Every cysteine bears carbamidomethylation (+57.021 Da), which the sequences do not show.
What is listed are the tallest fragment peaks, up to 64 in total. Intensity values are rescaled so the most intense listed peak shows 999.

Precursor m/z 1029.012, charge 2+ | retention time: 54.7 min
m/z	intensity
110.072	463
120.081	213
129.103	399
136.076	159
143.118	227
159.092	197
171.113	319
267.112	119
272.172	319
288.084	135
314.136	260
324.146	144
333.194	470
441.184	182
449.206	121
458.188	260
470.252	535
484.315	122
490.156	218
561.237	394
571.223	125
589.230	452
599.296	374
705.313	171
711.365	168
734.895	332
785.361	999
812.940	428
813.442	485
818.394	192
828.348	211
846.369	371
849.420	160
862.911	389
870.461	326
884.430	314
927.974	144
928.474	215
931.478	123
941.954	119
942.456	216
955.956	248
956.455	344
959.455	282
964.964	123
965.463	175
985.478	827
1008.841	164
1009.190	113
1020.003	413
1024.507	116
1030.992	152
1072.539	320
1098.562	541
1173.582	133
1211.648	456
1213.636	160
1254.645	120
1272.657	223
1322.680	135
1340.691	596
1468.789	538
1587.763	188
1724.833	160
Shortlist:
  AMDDGVKELLTVGQ[+0.9840]EHWK (prob. 0.99)
Modified residues: deamidation on Q14
Chemical formula: C90H141N23O30S
Theoretical neutral mass: 2055.9935 Da
Backbone bonds with an ion: 14 of 17
Species: Homo sapiens
Stretches of unproven order: A1-M2, G5-V6, G13-Q14
Ions assigned: 110.07 = Imm-H; 129.10 = y1-H2O; 159.09 = Imm-W; 267.11 = EH internal; 288.08 = DDG internal; 324.15 = HW internal; 333.19 = y2; 470.25 = y3; 484.32 = KELL internal; 561.24 = a6; 571.22 = b6-H2O; 589.23 = b6; 599.30 = y4; 734.90 = y12^2; 785.36 = y6; 812.94 = y14^2; 813.44 = y14^2+i; 846.37 = b8; 862.91 = b16^2; 870.46 = y15^2; 884.43 = y7; 927.97 = y16^2; 928.47 = y16^2+i; 955.96 = b17^2; 956.46 = b17^2+i; 959.46 = b9; 985.48 = y8; 1020.00 = prec-H2O^2; 1072.54 = b10; 1098.56 = y9; 1173.58 = b11; 1211.65 = y10; 1254.65 = b12-H2O; 1272.66 = b12; 1322.68 = y11-H2O; 1340.69 = y11; 1468.79 = y12; 1587.76 = b15; 1724.83 = b16

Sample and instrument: The specimen is from Homo sapiens. The protein sample was treated with trypsin for digestion. Fragmentation was done with HCD.